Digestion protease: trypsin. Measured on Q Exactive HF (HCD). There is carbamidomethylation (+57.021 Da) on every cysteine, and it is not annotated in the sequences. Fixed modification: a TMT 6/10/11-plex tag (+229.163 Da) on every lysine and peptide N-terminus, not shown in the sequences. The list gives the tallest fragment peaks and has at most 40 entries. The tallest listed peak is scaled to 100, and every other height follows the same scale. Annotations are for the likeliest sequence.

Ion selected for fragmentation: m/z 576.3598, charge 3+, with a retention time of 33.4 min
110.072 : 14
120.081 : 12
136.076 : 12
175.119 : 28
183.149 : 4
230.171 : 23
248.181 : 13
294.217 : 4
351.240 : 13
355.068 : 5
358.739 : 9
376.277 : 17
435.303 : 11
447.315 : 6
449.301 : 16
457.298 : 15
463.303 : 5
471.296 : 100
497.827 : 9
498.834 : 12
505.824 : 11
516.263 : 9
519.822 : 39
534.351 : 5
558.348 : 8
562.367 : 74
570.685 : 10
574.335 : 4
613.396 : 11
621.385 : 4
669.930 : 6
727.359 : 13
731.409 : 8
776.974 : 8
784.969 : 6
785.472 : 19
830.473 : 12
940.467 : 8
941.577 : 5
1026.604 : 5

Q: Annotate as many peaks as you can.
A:
  175.119 y1
  731.409 y6
  830.473 y7
  1026.604 y9
  294.217 b1 2+
  351.240 b2 2+
  449.301 b4 2+
  498.834 b5 2+
  613.396 b7 2+
  669.930 b8 2+
  776.974 b10 2+
  570.685 precursor-NH3 3+
  230.171 tag ion

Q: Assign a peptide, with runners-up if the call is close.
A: KNPVVTQLVDR [99%]

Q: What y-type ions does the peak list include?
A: y1, y6, y7 and y9.